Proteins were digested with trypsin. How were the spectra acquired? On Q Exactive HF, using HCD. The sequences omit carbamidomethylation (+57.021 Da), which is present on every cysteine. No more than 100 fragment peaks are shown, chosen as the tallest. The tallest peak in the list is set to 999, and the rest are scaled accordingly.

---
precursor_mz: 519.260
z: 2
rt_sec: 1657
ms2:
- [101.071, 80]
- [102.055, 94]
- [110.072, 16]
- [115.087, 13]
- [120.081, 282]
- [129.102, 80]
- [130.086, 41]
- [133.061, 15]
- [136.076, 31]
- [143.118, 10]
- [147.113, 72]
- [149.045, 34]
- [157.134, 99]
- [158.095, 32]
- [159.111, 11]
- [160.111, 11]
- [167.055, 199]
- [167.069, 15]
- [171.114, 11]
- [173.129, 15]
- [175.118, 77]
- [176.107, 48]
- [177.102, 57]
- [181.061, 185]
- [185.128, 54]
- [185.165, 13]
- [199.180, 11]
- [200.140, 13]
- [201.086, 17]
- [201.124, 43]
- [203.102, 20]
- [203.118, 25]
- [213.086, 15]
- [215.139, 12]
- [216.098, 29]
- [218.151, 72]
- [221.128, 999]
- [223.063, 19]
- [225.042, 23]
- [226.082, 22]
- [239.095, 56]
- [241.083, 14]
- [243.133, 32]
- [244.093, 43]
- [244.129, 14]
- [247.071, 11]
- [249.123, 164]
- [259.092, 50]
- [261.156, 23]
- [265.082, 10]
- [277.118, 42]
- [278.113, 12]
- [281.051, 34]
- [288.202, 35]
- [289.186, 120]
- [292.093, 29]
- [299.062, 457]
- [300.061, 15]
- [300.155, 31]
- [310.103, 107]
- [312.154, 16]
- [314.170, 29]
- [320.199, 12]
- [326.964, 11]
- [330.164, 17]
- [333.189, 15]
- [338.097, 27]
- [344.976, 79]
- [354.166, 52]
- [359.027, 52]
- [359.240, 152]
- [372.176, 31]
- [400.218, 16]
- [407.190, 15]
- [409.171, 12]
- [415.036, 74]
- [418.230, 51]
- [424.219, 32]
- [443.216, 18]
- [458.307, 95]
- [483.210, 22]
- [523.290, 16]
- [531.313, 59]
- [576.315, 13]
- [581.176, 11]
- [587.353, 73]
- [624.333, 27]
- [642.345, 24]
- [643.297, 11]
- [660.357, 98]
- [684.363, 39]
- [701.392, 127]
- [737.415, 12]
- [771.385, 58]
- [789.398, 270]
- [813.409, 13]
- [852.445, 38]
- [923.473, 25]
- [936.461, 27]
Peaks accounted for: 147.11 y(1); 218.15 y(2); 289.19 y(3); 418.23 y(4); 531.31 y(5); 660.36 y(6); 789.40 y(7); 936.46 y(8); 249.12 b(2); 129.10 y(1)-H2O; 130.09 y(1)-NH3; 200.14 y(2)-H2O; 201.12 y(2)-NH3; 400.22 y(4)-H2O; 642.35 y(6)-H2O; 771.39 y(7)-H2O; 221.13 a(2); 201.09 int EA; 215.14 int EL-CO; 241.08 int EE-H2O; 243.13 int EL; 259.09 int EE; 277.12 int FE; 314.17 int LEA; 354.17 int EEL-H2O; 372.18 int EEL; 443.22 int ELEA; 102.06 imm. E; 120.08 imm. F
Best match: TFEELEAAK - firm
Modifications: none
Formula: C46H72N10O17
Share of listed intensity explained: 48%
Termini: one end was not made by the enzyme
Order taken from the database: none